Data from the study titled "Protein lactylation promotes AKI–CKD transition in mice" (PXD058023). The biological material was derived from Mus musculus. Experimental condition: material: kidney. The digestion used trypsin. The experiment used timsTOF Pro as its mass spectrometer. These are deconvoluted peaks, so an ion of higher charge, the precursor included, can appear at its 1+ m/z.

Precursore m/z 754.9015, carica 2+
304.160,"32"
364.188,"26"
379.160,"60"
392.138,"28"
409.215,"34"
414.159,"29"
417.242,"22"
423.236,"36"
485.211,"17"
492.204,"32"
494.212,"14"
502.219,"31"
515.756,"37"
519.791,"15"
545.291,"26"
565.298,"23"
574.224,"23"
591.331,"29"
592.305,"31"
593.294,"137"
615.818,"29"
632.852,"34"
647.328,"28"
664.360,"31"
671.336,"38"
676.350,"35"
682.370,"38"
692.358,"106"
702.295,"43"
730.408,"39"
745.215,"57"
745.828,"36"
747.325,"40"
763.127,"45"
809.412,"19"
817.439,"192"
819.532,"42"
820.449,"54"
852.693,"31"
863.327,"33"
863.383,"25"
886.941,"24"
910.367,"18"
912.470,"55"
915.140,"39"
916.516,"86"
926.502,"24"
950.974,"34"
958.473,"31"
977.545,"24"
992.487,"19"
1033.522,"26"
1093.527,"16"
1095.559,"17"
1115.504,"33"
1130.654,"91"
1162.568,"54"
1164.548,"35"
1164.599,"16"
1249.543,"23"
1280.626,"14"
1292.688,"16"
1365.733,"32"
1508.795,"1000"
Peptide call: TGGYK(hib)VSALEIER (probable, 90%)
Chemical formula: C66H109N17O23 | Error: +0.1 ppm | Matched intensity: 53% | Bond coverage: 6 of 12 | Precursor neutral mass: 1507.788 Da | Order taken from the database: T1-Y4, A8-E10, E12-R13
Ions assigned: 304.160 is y(2) +ER, 417.242 is y(3) +I, 730.408 is y(6) +ALE, 817.439 is y(7) +S, 916.516 is y(8) +V, 1130.654 is y(9) +K(hib), 379.160 is b(4), 593.294 is b(5) +K(hib), 692.358 is b(6) +V, 565.298 is a(5), 664.360 is a(6), 1508.795 is precursor